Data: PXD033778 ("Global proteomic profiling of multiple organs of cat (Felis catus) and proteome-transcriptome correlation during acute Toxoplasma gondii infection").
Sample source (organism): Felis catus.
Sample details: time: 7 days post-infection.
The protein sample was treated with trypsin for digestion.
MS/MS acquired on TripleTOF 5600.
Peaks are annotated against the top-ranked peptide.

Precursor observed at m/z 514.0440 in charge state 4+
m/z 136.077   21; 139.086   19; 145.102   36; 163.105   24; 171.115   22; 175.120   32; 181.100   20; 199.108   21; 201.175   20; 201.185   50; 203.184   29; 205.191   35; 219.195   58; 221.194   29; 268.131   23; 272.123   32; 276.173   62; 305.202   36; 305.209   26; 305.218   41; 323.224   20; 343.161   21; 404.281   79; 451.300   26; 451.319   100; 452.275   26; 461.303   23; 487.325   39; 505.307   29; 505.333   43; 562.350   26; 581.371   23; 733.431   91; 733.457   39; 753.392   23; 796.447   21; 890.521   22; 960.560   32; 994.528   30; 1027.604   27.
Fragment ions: 451.319 is y_1, 796.447 is y_4, 994.528 is y_6, 404.281 is b_1, 505.333 is b_2, 733.431 is b_4, 960.560 is b_7, 562.350 is y_2-H2O, 487.325 is b_2-H2O, 272.123 is DVG internal, 343.161 is DVGA internal
Rank 1: [+304.2054]-VTLDVGAVPTSEEK[+304.2054] - very strong
Mods: an iTRAQ 8-plex tag on the N-terminus and an iTRAQ 8-plex tag on K14
Elemental formula: C76[13C]14H153N21[15N]2O30
Calculated mass: 2052.1564 Da
Share of listed intensity explained: 37%
Cleavages seen: 7 of 13
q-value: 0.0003
From protein: Eukaryotic translation initiation factor 5B (EIF5B, A0ABI7W3M4)
Location: 285-298
Taxon: Felis catus
Stretches of unproven order: L3-D4, V5-A7, P9-T10, S11-E13